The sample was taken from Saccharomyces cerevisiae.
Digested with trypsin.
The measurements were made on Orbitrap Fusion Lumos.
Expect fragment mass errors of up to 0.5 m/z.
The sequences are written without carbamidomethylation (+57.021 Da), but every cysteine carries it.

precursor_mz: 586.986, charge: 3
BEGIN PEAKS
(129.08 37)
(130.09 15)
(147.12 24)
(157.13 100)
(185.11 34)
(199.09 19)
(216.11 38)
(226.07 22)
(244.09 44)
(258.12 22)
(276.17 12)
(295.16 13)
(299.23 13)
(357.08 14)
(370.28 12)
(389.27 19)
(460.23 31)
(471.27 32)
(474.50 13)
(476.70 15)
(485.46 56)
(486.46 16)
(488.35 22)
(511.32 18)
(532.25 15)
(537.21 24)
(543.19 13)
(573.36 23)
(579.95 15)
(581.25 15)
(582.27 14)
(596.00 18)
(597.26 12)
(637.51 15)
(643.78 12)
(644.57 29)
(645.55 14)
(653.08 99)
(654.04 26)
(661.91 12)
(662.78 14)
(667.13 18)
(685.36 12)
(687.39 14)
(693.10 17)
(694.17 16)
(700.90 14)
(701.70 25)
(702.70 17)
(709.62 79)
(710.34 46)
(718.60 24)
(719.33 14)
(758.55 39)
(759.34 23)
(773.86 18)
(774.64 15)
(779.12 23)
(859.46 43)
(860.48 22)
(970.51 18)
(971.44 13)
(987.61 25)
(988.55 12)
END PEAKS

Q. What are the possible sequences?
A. NEIELLRPRS[+79.9663]PVQK
How sure: very strong, 99%
Next best: none

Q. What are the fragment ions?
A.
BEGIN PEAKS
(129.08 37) [y1-H2O]
(130.09 15) [unassigned]
(147.12 24) [y1]
(157.13 100) [unassigned]
(185.11 34) [unassigned]
(199.09 19) [unassigned]
(216.11 38) [a2]
(226.07 22) [b2-H2O]
(244.09 44) [b2]
(258.12 22) [y2-NH3]
(276.17 12) [unassigned]
(295.16 13) [unassigned]
(299.23 13) [unassigned]
(357.08 14) [b3]
(370.28 12) [unassigned]
(389.27 19) [unassigned]
(460.23 31) [unassigned]
(471.27 32) [y4]
(474.50 13) [unassigned]
(476.70 15) [unassigned]
(485.46 56) [unassigned]
(486.46 16) [unassigned]
(488.35 22) [unassigned]
(511.32 18) [unassigned]
(532.25 15) [unassigned]
(537.21 24) [unassigned]
(543.19 13) [unassigned]
(573.36 23) [unassigned]
(579.95 15) [unassigned]
(581.25 15) [unassigned]
(582.27 14) [unassigned]
(596.00 18) [b10-H3PO4++]
(597.26 12) [unassigned]
(637.51 15) [y10++]
(643.78 12) [unassigned]
(644.57 29) [unassigned]
(645.55 14) [unassigned]
(653.08 99) [y11-H3PO4++]
(654.04 26) [unassigned]
(661.91 12) [unassigned]
(662.78 14) [unassigned]
(667.13 18) [unassigned]
(685.36 12) [unassigned]
(687.39 14) [unassigned]
(693.10 17) [unassigned]
(694.17 16) [unassigned]
(700.90 14) [unassigned]
(701.70 25) [unassigned]
(702.70 17) [unassigned]
(709.62 79) [y12-H3PO4++]
(710.34 46) [unassigned]
(718.60 24) [unassigned]
(719.33 14) [unassigned]
(758.55 39) [y12++]
(759.34 23) [unassigned]
(773.86 18) [unassigned]
(774.64 15) [unassigned]
(779.12 23) [unassigned]
(859.46 43) [unassigned]
(860.48 22) [unassigned]
(970.51 18) [unassigned]
(971.44 13) [unassigned]
(987.61 25) [unassigned]
(988.55 12) [unassigned]
END PEAKS

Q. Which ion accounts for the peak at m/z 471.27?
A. The peak at m/z 471.27 comes from y4, that is, the last 4 residues (PVQK), charge 1+.

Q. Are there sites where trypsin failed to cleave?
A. Number missed: 1, directly after R9.

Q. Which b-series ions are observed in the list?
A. b2 and b3.

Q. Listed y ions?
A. y1, y4, y10 and y12.